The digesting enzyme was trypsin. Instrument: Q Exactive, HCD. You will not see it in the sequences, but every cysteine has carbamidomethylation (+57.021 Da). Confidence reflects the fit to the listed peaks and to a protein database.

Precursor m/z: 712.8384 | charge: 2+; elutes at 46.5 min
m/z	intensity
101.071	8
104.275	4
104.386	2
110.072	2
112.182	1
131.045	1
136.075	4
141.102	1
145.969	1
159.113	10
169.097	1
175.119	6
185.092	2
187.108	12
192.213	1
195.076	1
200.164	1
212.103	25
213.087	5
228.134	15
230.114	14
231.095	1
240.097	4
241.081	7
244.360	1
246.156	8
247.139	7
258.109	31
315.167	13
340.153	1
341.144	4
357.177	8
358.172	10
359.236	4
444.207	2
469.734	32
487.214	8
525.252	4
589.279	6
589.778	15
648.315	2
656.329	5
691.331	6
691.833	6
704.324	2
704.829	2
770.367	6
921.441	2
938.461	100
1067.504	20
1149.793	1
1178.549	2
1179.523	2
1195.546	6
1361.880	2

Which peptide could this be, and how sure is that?
[+43.0058]-SVQEPANCHLAR
Reliability: very likely

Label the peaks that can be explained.
Imm-Q 101.07 | Imm-H 110.07 | b1 131.05 | int. PA-CO 141.10 | int. PA 169.10 | y1 175.12 | b2-H2O 212.10 | int. VQ 228.13 | b2 230.11 | int. QE-H2O 240.10 | y2 246.16 | int. QE 258.11 | b3-NH3 341.14 | int. VQE 357.18 | b3 358.17 | y3 359.24 | y8^2+ 469.73 | b4 487.21 | y9-H2O^2+ 525.25 | y10-H2O^2+ 589.28 | y5 656.33 | precursor-NH3^2+ 704.32 | precursor-NH3^2+ M+1 704.83 | y6 770.37 | y8-NH3 921.44 | y8 938.46 | y9 1067.50 | b10 1179.52